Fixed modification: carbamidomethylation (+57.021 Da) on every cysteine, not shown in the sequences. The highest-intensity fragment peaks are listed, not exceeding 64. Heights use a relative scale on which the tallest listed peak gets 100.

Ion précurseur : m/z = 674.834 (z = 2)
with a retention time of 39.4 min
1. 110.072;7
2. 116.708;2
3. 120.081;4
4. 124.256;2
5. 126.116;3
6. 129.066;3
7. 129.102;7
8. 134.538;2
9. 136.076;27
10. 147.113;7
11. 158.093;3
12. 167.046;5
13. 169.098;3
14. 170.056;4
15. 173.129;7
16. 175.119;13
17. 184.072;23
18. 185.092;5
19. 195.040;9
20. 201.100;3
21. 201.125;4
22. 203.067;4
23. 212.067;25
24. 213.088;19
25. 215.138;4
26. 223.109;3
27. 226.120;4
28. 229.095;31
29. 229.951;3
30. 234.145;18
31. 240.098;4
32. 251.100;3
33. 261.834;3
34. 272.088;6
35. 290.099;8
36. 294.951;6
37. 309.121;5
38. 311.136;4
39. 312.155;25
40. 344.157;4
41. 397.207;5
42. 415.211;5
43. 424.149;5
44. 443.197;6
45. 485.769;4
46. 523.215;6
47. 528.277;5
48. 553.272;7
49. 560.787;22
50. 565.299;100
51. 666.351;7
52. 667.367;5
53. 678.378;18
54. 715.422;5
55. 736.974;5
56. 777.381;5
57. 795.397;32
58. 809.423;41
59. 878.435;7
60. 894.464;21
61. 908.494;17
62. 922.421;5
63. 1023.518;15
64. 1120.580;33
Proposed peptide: NNPDVMIPAYSK, confident, 99%
Mods: none | Molecular formula: C59H93N15O19S | Bond coverage: 9 of 11 | Organism: Homo sapiens | Precursor neutral mass: 1347.653 Da | Residues the ladder does not order: P8-A9
Peaks accounted for: y1-H2O at 129.102, immonium Y at 136.076, y1 at 147.113, int(PA) at 169.098, int(PD-CO) at 185.092, a2 at 201.100, b2-NH3 at 212.067, int(PD) at 213.088, int(YS-CO) at 223.109, b2 at 229.095, y2 at 234.145, int(YS) at 251.100, b3-NH3 at 309.121, int(PDV) at 312.155, y3 at 397.207, b4-NH3 at 424.149, int(PDVM) at 443.197, b5-NH3 at 523.215, y10(2+) at 560.787, y5 at 565.299, y6 at 678.378, y7 at 809.423, y8 at 908.494, y9 at 1023.518, y10 at 1120.580

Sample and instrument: The sample was sourced from Homo sapiens. The fragments were produced by HCD.